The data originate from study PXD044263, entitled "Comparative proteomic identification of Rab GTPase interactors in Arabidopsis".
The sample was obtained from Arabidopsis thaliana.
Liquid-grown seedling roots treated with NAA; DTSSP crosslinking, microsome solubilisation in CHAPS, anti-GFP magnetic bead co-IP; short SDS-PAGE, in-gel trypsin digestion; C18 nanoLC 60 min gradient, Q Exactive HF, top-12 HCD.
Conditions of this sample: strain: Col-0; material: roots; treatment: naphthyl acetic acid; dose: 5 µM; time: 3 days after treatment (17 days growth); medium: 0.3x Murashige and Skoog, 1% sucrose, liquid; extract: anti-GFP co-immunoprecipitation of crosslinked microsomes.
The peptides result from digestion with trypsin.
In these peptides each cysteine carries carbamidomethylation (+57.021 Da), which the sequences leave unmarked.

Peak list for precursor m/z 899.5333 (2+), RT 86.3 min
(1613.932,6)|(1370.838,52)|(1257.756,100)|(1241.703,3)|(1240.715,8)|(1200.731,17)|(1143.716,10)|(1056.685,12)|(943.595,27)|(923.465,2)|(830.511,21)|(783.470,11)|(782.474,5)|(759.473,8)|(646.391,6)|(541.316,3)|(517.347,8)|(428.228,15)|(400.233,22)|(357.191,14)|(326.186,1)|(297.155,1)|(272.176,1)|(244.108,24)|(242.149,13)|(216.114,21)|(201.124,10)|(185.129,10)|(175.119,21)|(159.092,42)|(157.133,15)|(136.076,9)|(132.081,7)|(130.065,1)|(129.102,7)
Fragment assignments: {"175.119": "y1", "517.347": "y4", "646.391": "y5", "759.473": "y6", "830.511": "y7", "943.595": "y8", "1056.685": "y9", "1143.716": "y10", "1200.731": "y11", "1257.756": "y12", "1370.838": "y13", "1613.932": "y15", "185.129": "b2", "242.149": "b3", "428.228": "b4", "541.316": "b5", "157.133": "a2", "400.233": "a4", "201.124": "internal SI", "216.114": "internal GW-CO", "244.108": "internal GW", "357.191": "internal IGW", "159.092": "immonium W"}
ID: AIGWLGGSILALETLKR
Probability correct: 99%
Molecular formula: C83H140N22O22 | Error: +0.4 ppm | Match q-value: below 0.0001 | Precursor neutral mass: 1797.052 Da | Residues whose order the peaks leave open: A1-I2, T14-K16